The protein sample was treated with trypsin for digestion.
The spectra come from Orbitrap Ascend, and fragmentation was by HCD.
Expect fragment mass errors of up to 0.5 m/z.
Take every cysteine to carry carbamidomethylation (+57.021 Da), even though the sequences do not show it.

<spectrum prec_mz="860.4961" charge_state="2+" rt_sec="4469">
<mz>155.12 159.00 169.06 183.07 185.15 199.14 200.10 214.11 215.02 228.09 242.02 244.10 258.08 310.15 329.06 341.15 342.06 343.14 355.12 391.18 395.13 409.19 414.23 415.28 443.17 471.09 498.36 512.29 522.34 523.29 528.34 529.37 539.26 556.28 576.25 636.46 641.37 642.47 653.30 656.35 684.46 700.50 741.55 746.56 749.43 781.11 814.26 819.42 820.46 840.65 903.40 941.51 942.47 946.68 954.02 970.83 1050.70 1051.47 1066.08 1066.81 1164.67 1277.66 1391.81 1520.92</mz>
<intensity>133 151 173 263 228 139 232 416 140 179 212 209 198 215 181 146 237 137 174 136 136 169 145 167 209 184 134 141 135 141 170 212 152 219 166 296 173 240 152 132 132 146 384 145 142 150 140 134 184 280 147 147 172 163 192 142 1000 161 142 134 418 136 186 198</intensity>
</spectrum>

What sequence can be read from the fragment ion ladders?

At charge 2+, a precursor m/z of 860.4961 gives a neutral mass of 1718.978 Da.

y ions: C-terminus first, starting mass water plus a proton (19.018):
y ion 155.12: +136.10 = residues not identified by this step
y ion 415.28: +260.16 = maybe E + M, or F + L/I, or L/I + M(+15.99), or P + Y; order not shown
y ion 529.37: +114.09 = N
y ion 642.47: +113.10 = L/I
y ion 741.55: +99.08 = V
y ion 840.65: +99.10 = V
y ion 1050.70: +210.05 = maybe L/I + P; order not shown
y ion 1164.67: +113.97 = N
y ion 1391.81: +227.14 = maybe A + R, or K/Q + V, or L/I + N; order not shown
y ion 1520.92: +129.11 = E
Between the last y ion and the whole peptide (MH+): 199.06 = maybe A + K/Q; order not shown

Stepping through the b ions from the N-terminus, beginning from a proton (1.007):
b2 200.10: +199.09 = maybe A + K/Q; order not shown
b3 329.06: +128.96 = E
b4 443.17: +114.11 = N
b5 556.28: +113.11 = L/I

So far the sequence reads {199.09}ENLN{210.05}VVLN{260.16}{136.10}, with masses in place of the unread parts. Read L as L or I.

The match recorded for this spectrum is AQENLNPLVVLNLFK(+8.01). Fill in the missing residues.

199.09: AQ, 199.096 by calculation
210.05: PL, 210.137 by calculation
260.16: LF, 260.152 by calculation
136.10: K(+8.01), 136.109 by calculation
Peptide mass: 1718.981 Da (calculated).

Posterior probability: 0.99
Ion assignments: y9 = 1050.70, y10 = 1164.67, y6 = 741.55, y7 = 840.65, b2-NH3 = 183.07, y5 = 642.47, b2 = 200.10, b5 = 556.28, y4 = 529.37, b4 = 443.17, y13 = 1520.92, y12 = 1391.81, b3 = 329.06, a5 = 528.34, y3 = 415.28, b5-NH3 = 539.26, b6-NH3 = 653.30, b7-H2O = 749.43, y4-NH3 = 512.29, y1 = 155.12